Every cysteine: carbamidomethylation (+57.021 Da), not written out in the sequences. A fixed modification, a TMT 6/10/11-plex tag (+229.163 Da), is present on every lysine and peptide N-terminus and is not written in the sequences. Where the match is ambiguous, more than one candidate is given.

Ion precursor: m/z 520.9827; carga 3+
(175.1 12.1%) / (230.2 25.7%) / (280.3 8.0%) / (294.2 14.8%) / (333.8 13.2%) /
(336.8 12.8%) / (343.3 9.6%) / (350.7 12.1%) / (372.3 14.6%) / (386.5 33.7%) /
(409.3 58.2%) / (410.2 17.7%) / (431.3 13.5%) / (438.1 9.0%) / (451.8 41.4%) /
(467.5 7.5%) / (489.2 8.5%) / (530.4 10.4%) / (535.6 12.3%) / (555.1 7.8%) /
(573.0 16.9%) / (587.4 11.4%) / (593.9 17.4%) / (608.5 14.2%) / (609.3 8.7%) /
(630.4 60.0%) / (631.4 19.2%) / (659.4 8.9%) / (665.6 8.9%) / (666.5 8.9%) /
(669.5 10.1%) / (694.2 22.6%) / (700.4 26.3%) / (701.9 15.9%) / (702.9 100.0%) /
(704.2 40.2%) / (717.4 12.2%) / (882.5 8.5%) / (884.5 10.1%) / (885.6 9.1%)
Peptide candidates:
1. KLAMEIANGR | 99%
Modifications: only the fixed ones; Molecular formula: C62[13C]8H123N17[15N]2O18S; Monoisotopic mass: 1559.9223 Da; Precursor error: +2.5 ppm; Matched intensity: 33%; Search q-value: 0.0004; Observed mass: 1559.926 Da; Order not shown by the fragments: none
Annotated peaks: 451.8 b4++, 386.5 b3++, 700.4 b2, 694.2 b9++, 573.0 b6++, 294.2 b1++, 608.5 b7++, 431.3 y8++, 175.1 y1, 350.7 b2++, 587.4 b1, 530.4 y5, 884.5 b4-H2O, 665.6 b8++, 659.4 y6

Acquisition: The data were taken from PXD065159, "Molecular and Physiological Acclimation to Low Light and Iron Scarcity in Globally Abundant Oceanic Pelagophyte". The biological material was derived from Pelagomonas calceolata. Cell pellets lysed, proteins reduced, alkylated, trypsin digested, C18 desalted, TMT10plex labelled with pooled reference channels, five sets fractionated by high-pH C18 and analysed on an LTQ Orbitrap Velos. Digestion of the proteins employed trypsin. Which instrument and fragmentation? LTQ Orbitrap Velos and CID. The fragment scans are low resolution (about ±0.5 m/z).